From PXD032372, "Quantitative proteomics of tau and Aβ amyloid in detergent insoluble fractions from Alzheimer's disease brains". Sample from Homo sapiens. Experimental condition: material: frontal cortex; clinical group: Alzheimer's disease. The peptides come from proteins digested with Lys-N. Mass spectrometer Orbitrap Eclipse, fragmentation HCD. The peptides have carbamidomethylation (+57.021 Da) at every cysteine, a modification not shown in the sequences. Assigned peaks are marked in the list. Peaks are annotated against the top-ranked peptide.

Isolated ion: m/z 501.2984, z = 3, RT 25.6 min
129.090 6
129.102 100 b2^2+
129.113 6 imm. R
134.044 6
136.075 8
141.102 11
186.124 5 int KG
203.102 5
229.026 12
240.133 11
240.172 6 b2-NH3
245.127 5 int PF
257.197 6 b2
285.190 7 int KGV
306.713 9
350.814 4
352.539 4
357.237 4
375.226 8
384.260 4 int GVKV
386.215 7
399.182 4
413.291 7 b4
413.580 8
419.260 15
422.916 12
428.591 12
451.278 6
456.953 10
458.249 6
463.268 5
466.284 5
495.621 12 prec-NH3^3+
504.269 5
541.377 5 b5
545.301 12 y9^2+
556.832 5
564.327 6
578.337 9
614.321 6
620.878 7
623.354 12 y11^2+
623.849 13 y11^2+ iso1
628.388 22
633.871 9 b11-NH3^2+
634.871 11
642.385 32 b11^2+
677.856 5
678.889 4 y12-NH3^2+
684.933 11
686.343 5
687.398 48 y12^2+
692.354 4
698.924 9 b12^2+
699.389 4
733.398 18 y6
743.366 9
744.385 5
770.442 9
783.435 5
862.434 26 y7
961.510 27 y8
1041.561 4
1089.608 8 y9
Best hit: KKGVKVENRPFLS
Confidence in the match: 0.99
Chemical formula: C68H116N20O18; Calculated mass: 1500.8776 Da; Precursor mass error: -2.8 ppm; Intensity explained: 55%; Bond coverage: 8 of 12; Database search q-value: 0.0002; Order taken from the database: G3-V4, N8-F11